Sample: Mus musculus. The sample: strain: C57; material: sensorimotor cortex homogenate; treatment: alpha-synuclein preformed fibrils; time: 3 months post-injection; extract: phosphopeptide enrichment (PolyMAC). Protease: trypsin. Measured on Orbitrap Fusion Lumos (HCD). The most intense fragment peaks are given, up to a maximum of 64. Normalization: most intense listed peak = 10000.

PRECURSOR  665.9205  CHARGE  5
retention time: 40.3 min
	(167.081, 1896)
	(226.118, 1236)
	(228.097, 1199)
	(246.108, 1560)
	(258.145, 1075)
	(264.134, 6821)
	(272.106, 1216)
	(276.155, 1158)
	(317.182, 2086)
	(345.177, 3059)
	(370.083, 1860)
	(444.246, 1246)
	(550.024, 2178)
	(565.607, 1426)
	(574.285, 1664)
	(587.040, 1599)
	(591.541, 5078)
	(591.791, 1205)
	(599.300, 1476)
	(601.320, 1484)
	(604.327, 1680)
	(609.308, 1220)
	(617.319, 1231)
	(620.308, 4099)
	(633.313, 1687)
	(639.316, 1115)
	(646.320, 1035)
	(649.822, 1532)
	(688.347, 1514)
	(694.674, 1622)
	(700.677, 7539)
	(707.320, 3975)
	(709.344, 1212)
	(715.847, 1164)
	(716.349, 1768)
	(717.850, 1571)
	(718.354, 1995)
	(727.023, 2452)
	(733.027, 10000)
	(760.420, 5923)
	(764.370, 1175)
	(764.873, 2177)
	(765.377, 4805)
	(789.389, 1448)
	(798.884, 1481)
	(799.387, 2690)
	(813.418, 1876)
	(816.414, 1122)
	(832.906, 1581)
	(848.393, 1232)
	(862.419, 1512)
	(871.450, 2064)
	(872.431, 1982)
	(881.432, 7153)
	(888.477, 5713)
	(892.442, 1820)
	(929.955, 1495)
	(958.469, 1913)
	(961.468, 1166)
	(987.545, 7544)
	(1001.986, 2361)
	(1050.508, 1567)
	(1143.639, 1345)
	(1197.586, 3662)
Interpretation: PDDSTVKMASPPPSGPPSAAHTPFHQSPVEEK [98%]
Modified residues: none
Error: -1.8 ppm
Matched intensity: 42%
Bonds covered: 16 of 31
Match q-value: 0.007
Neutral mass: 3324.566 Da
Peptide ends: one end was not made by the enzyme
Explained peaks: 258.145 = y2-H2O; 276.155 = y2; 599.300 = y10++; 601.320 = y5; 620.308 = y17+++; 639.316 = y18+++; 649.822 = y11++; 688.347 = y6; 700.677 = y20+++; 709.344 = y12-H2O++; 718.354 = y12++; 733.027 = y21+++; 765.377 = y22+++; 789.389 = y14++; 799.387 = y7-NH3; 816.414 = y7; 832.906 = y15++; 872.431 = y16-H2O++; 881.432 = y16++; 929.955 = y17++; 958.469 = y18++; 1001.986 = y19++; 1050.508 = y20++; 1197.586 = y10